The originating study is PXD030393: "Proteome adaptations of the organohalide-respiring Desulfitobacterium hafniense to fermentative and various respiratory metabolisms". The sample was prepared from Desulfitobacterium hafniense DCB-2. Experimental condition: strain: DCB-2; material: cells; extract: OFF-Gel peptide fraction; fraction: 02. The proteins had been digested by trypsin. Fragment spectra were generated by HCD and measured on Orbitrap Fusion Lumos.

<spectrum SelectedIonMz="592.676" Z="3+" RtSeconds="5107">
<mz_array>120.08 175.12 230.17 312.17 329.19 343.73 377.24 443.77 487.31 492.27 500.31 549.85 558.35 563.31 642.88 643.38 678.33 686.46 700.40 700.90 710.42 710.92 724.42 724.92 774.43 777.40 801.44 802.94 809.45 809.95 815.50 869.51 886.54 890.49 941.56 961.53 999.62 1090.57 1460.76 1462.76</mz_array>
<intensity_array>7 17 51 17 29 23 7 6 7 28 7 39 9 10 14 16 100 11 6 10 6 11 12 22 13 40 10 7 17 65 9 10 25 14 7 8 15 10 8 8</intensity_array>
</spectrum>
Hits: {"(tmt)-FDADVLAEK(tmt)PGR": "99%"}
Mods: a TMT 6/10/11-plex tag on the N-terminus and a TMT 6/10/11-plex tag on K9
Molecular formula: C74[13C]8H132N18[15N]2O23
Backbone bonds with an ion: 10 of 11
Precursor neutral mass: 1775.006 Da
Assigned peaks: {"imm. F": 120.08, "y1+": 175.12, "whole tag": 230.17, "y3-NH3+": 312.17, "y3+": 329.19, "y4++": 343.73, "b1+": 377.24, "y6++": 443.77, "internal EK(tmt)": 487.31, "b2+": 492.27, "y7++": 500.31, "y8++": 549.85, "internal AEK(tmt)": 558.35, "b3+": 563.31, "y10++": 642.88, "y10++ 13C": 643.38, "b4+": 678.33, "y4+": 686.46, "y11++": 700.40, "b9++": 724.42, "b5+": 777.40, "y5+": 815.50, "y6-NH3+": 869.51, "y6+": 886.54, "b6+": 890.49, "b7+": 961.53, "y7+": 999.62, "b8+": 1090.57}